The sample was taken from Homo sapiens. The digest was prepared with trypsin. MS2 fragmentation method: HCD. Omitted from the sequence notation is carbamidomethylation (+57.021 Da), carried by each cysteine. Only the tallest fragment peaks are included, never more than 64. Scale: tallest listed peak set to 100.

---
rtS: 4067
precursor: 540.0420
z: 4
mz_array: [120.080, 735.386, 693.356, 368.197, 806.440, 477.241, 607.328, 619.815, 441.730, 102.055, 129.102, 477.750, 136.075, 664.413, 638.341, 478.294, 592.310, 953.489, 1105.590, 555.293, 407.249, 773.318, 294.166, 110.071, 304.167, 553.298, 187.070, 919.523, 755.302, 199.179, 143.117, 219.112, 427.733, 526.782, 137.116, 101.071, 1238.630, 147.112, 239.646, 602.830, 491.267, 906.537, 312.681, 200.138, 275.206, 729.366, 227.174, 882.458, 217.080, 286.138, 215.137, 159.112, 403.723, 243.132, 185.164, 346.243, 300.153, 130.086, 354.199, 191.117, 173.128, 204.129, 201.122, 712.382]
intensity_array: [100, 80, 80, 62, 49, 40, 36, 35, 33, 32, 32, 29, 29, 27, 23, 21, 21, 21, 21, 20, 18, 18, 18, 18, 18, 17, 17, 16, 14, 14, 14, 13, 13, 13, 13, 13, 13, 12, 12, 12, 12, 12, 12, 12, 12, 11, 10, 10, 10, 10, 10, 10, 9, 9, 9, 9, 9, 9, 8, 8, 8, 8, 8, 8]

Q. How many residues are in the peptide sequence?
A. It contains 19 residues.

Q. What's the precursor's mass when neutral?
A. Evaluating 4 × (m/z − 1.00728) gives 2156.139 Da.

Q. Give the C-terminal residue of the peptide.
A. K (lysine).

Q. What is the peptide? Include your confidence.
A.
  RHLAEQFAVGEIITDMAKK: 99%

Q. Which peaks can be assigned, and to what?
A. {"147.112": "y1", "275.206": "y2", "346.243": "y3", "592.310": "y5", "693.356": "y6", "806.440": "y7", "403.723": "y7 2+", "919.523": "y8", "1105.590": "y10", "553.298": "y10 2+", "602.830": "y11 2+", "294.166": "b2", "407.249": "b3", "204.129": "b3 2+", "239.646": "b4 2+", "607.328": "b5", "304.167": "b5 2+", "735.386": "b6", "368.197": "b6 2+", "882.458": "b7", "441.730": "b7 2+", "953.489": "b8", "526.782": "b9 2+", "555.293": "b10 2+", "1238.630": "b11", "619.815": "b11 2+", "129.102": "y1-H2O", "130.086": "y1-NH3", "187.070": "internal GE", "191.117": "internal FA-CO", "199.179": "internal II-CO", "200.138": "internal AK", "215.137": "internal IT", "217.080": "internal TD", "219.112": "internal FA", "227.174": "internal II", "243.132": "internal EI", "286.138": "internal VGE", "300.153": "internal GEI", "101.071": "Imm-Q", "102.055": "Imm-E", "110.071": "Imm-H", "120.080": "Imm-F"}